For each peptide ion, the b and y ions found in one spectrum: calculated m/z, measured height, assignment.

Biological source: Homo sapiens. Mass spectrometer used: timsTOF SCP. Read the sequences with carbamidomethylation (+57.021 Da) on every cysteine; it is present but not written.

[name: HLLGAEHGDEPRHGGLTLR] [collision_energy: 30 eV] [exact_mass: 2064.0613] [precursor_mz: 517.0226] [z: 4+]
Product m/z | rel_int | label
492.293 | 17 | b5
503.799 | 100 | y9++
568.320 | 42 | y10++
621.336 | 36 | b6
654.344 | 42 | y12++
722.874 | 46 | y13++
753.437 | 36 | y7
$$$$

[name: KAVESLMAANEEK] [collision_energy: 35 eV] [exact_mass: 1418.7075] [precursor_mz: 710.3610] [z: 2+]
Product m/z | rel_int | label
299.208 | 71 | b3
428.250 | 30 | b4
515.282 | 41 | b5
519.241 | 56 | y4
590.278 | 100 | y5
628.366 | 77 | b6
661.315 | 42 | y6
759.407 | 80 | b7
792.356 | 42 | y7
830.444 | 62 | b8
901.481 | 89 | b9
905.440 | 67 | y8
992.472 | 75 | y9
1015.524 | 42 | b10
1121.514 | 81 | y10
1144.567 | 85 | b11
1220.583 | 40 | y11
1273.609 | 47 | b12
1291.620 | 55 | y12
$$$$

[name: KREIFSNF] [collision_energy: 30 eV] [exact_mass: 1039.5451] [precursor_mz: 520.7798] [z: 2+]
Product m/z | rel_int | label
280.129 | 74 | y2
414.246 | 88 | b3
527.330 | 46 | b4
674.398 | 60 | b5
761.430 | 96 | b6
875.473 | 100 | b7
$$$$

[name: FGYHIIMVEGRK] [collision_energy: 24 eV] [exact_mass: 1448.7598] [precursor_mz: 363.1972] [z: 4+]
Product m/z | rel_int | label
303.214 | 66 | y2
360.235 | 66 | y3
489.278 | 100 | y4
505.219 | 14 | b4
588.346 | 68 | y5
618.303 | 86 | b5
719.387 | 32 | y6
832.471 | 35 | y7
945.555 | 14 | y8
$$$$

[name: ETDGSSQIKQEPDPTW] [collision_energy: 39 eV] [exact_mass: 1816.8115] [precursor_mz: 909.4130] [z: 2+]
Product m/z | rel_int | label
306.145 | 54 | y2
346.124 | 60 | b3
403.198 | 100 | y3
490.178 | 57 | b5
518.225 | 40 | y4
577.210 | 55 | b6
615.277 | 66 | y5
705.269 | 52 | b7
744.320 | 44 | y6
818.353 | 12 | b8
872.378 | 63 | y7
946.448 | 31 | b9
1000.473 | 24 | y8
1113.557 | 33 | y9
1203.549 | 43 | b11
1415.629 | 78 | b13
$$$$

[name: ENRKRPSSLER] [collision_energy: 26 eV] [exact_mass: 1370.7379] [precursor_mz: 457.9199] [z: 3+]
Product m/z | rel_int | label
264.648 | 51 | b4++
344.685 | 83 | y6++
400.194 | 39 | b3
417.246 | 43 | y3
486.783 | 50 | y8++
504.278 | 100 | y4
534.799 | 43 | b9++
591.310 | 57 | y5
599.320 | 44 | b10++
688.362 | 40 | y6
781.443 | 6 | b6
$$$$

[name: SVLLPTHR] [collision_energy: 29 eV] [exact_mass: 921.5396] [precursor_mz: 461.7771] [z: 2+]
Product m/z | rel_int | label
300.192 | 28 | b3
312.178 | 27 | y2
413.226 | 28 | y3
413.276 | 23 | b4
510.278 | 100 | y4
623.362 | 25 | y5
736.446 | 24 | y6
$$$$

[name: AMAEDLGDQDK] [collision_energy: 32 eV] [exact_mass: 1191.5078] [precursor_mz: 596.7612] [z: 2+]
Product m/z | rel_int | label
390.198 | 57 | y3
403.165 | 89 | b4
505.225 | 59 | y4
562.247 | 85 | y5
675.331 | 50 | y6
790.358 | 46 | y7
919.400 | 100 | y8
990.437 | 52 | y9
$$$$

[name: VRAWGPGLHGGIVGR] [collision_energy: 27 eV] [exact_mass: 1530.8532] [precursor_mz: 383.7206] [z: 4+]
Product m/z | rel_int | label
232.140 | 18 | y2
256.177 | 40 | b2
327.214 | 20 | b3
331.209 | 43 | y3
348.201 | 59 | y7++
433.254 | 40 | y9++
444.293 | 33 | y4
481.780 | 36 | y10++
501.314 | 44 | y5
510.291 | 50 | y11++
513.293 | 29 | b4
516.280 | 7 | b10++
544.791 | 11 | b11++
558.336 | 100 | y6
570.315 | 29 | b5
695.395 | 48 | y7
724.389 | 22 | b7
865.500 | 41 | y9
$$$$

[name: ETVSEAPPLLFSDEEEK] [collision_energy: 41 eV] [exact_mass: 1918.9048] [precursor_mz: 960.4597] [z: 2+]
Product m/z | rel_int | label
330.166 | 58 | b3
417.198 | 61 | b4
546.241 | 25 | b5
617.278 | 100 | b6
714.330 | 50 | b7
736.300 | 35 | y6
883.368 | 41 | y7
996.452 | 34 | y8
1037.551 | 52 | b10
1303.642 | 35 | y11
$$$$

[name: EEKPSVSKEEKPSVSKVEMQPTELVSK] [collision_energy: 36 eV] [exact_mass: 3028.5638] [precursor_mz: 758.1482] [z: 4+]
Product m/z | rel_int | label
636.328 | 57 | b11++
773.440 | 47 | y7
879.969 | 100 | y16++
901.499 | 81 | y8
999.523 | 73 | b18++
1032.539 | 46 | y9
1065.043 | 62 | b19++
$$$$

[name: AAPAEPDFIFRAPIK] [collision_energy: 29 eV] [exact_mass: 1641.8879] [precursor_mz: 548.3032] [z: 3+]
Product m/z | rel_int | label
584.388 | 42 | y5
602.348 | 98 | y10++
666.869 | 86 | y11++
702.388 | 82 | y12++
731.456 | 90 | y6
750.914 | 100 | y13++
844.540 | 53 | y7
991.609 | 65 | y8
$$$$

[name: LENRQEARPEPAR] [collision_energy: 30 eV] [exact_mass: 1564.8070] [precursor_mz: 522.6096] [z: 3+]
Product m/z | rel_int | label
243.134 | 27 | b2
343.209 | 35 | y3
398.725 | 100 | y7++
421.212 | 38 | b7++
463.246 | 27 | y8++
472.251 | 26 | y4
499.262 | 43 | b8++
527.275 | 32 | y9++
547.789 | 31 | b9++
569.304 | 56 | y5
612.310 | 44 | b10++
641.337 | 23 | b5
696.355 | 90 | b12++
770.379 | 21 | b6
841.416 | 37 | b7
$$$$

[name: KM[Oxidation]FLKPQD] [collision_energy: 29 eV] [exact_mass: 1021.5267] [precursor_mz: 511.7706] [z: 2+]
Product m/z | rel_int | label
276.138 | 52 | b2
359.156 | 45 | y3
487.251 | 50 | y4
536.290 | 30 | b4
664.385 | 100 | b5
747.404 | 62 | y6
761.438 | 22 | b6
894.439 | 33 | y7
$$$$